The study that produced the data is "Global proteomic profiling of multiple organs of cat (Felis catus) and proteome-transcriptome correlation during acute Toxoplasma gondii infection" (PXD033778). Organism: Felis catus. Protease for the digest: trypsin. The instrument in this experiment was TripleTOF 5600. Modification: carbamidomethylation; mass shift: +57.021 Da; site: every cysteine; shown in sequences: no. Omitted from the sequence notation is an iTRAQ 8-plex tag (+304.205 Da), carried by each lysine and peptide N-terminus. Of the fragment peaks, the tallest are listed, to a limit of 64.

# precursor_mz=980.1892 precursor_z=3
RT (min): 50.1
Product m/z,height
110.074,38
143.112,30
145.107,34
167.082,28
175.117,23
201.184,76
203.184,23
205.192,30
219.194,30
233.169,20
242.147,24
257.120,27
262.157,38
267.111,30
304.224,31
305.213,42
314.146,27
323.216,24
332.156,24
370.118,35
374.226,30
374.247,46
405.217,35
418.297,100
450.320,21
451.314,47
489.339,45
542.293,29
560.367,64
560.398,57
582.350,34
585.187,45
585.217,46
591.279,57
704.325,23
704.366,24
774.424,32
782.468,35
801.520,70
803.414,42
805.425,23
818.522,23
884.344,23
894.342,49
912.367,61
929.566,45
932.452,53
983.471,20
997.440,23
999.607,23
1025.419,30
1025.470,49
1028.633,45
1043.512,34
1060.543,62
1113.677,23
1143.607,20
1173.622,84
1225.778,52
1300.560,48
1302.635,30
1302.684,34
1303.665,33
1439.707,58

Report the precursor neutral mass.
Applying (m/z − 1.00728) × 3 yields 2937.546 Da.

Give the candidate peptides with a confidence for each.
* LAALQQVQQQSHELQEVLGETER (almost certain)

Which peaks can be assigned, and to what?
- 110.07: H immonium
- 175.12: y1
- 305.21: whole tag
- 405.22: y3
- 418.30: b1
- 489.34: b2
- 560.37: b3
- 591.28: y5
- 704.37: y6
- 801.52: b5
- 803.41: y7
- 929.57: b6
- 932.45: y8
- 1028.63: b7
- 1043.51: y9-NH3
- 1060.54: y9
- 1173.62: y10
- 1302.64: y11
- 1439.71: y12

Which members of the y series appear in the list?
y1, y3, y5, y6, y7, y8, y9, y10, y11 and y12.

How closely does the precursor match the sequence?
The calculated m/z is 980.1894, so the error is -0.2 ppm.

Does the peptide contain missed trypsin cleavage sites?
None.

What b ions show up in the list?
b1, b2, b3, b5, b6 and b7.